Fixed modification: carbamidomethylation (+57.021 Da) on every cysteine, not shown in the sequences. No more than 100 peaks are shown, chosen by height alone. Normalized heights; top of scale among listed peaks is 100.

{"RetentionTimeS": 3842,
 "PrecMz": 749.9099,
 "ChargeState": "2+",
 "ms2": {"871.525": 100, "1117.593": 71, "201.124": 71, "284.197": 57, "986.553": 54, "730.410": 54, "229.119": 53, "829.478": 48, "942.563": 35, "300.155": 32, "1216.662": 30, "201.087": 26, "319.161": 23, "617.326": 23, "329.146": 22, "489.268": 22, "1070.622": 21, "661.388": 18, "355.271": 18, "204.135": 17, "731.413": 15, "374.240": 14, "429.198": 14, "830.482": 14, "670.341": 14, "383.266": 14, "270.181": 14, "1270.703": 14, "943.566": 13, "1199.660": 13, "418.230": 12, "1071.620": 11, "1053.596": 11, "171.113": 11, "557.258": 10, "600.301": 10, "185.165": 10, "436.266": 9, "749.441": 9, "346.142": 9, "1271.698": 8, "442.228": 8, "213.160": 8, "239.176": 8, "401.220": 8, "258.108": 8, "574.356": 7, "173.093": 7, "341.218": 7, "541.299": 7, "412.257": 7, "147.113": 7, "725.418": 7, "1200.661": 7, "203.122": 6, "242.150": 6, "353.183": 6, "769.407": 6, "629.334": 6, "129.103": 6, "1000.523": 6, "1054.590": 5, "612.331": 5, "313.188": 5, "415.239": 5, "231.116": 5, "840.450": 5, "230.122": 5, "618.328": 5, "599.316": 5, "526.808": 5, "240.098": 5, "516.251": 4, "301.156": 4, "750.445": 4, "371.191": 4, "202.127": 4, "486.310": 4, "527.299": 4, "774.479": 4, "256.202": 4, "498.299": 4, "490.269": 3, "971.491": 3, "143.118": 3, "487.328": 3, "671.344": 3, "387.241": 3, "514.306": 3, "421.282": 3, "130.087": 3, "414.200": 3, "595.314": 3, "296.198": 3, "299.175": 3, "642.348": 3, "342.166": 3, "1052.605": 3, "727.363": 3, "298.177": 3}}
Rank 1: DIAEQLVIQAVDGK
Certainty: 0.99
Molecular formula: C65H111N17O23
Theoretical neutral mass: 1497.8039 Da
Precursor error: +0.9 ppm
Matched intensity: 58%
Bonds covered: 12 of 13
Taxon: Photorhabdus laumondii
Fragment ions:
ion	m/z
y1+	147.11
y2+	204.14
y3+	319.16
y4+	418.23
y5+	489.27
y6+	617.33
y7+	730.41
y8+	829.48
y8++	415.24
y9+	942.56
y10+	1070.62
y11+	1199.66
y12+	1270.70
b2+	229.12
b3+	300.16
b4+	429.20
b5+	557.26
b6+	670.34
b7+	769.41
y1-H2O+	129.10
y1-NH3+	130.09
y3-H2O+	301.16
y6-H2O+	599.32
y6-NH3+	600.30
y10-H2O+	1052.61
y10-NH3+	1053.60
y10-H2O++	526.81
y10-NH3++	527.30
a2+	201.12
a6+	642.35
internal-AE-CO	173.09
internal-LV-CO	185.17
internal-AE	201.09
internal-LV	213.16
internal-EQ-H2O	240.10
internal-QL	242.15
internal-EQ	258.11
internal-QAV	299.18
internal-IQA	313.19
internal-AEQ	329.15
internal-QLV	341.22
internal-EQL-H2O	353.18
internal-EQL	371.19
internal-VIQA	412.26
internal-QAVD	414.20
internal-IAEQ	442.23
a2+ iso1	202.13
b2+ iso1	230.12
y5+ iso1	490.27
y6+ iso1	618.33
b6+ iso1	671.34
y7+ iso1	731.41
y8+ iso1	830.48
y9+ iso1	943.57
y10-NH3+ iso1	1054.59
y10+ iso1	1071.62
y11+ iso1	1200.66
y12+ iso1	1271.70
Looks chimeric with: LGIVMDPISSINIK, 2+, precursor 750.43. Ions: b2+ 171.11, b3+ 284.20, y3+ 374.24, b4+ 383.27, y4+ 487.33, b5+ 514.31, y5+ 574.36, b6+ 629.33, y6+ 661.39, y7+ 774.48, y8+ 871.53, y9+ 986.55, y10+ 1117.59, y11+ 1216.66

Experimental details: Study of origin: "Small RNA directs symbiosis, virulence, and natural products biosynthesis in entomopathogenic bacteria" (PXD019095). The biological material was derived from Photorhabdus laumondii. Digestion: trypsin. These spectra were measured on Q Exactive.